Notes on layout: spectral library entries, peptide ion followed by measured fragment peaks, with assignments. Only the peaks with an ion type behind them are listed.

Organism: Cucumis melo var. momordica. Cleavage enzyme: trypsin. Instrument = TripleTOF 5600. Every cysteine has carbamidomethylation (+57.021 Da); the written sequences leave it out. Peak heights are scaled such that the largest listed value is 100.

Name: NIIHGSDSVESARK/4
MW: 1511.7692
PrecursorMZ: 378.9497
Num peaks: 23
102.053 11 Imm-E
110.070 11 Imm-H
130.084 2 y1-17
147.111 2 y1
159.113 5 internal SV-28
187.107 4 internal SV
200.139 29 a2
228.132 4 b2
231.145 2 y4^2
286.660 10 y5-18^2
374.251 6 y3
388.717 11 y7^2
391.527 29 y11^3
446.233 4 y8^2
461.285 54 y4
572.310 20 y5-18
590.324 100 y5
689.392 18 y6
824.393 5 b8
1035.500 26 y10
1172.572 5 y11
1173.574 6 y11 isotope
1285.643 37 y12
Confidence: 99%

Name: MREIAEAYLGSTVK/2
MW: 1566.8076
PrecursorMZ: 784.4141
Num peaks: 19
129.102 2 y1-18
136.076 2 Imm-Y
147.112 2 y1
347.232 2 y3
604.365 2 y6
730.362 1 b6
801.393 2 b7
838.460 2 y8
964.463 3 b8
1038.535 2 y10
1077.527 2 b9
1134.556 1 b10
1203.582 1 b11-18
1221.609 1 b11
1294.643 1 a12
1322.651 3 b12
1393.707 3 a13
1421.703 4 b13
1567.814 100 precursor
Confidence: 99%

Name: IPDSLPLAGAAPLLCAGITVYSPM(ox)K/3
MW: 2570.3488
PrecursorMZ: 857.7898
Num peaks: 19
129.103 7 y1-18
133.042 7 Imm-C(cam)
183.153 10 a2
211.145 12 b2
327.202 10 y3-64
391.201 28 y3
413.206 9 b4
478.228 22 y4
526.282 12 b5
740.364 23 y6
841.417 23 y7
935.505 18 b10
954.484 15 y8
1006.550 100 b11
1082.558 16 y10
1103.621 13 b12
1216.692 23 b13
1242.568 34 y11
1355.658 11 y12
Confidence: 99%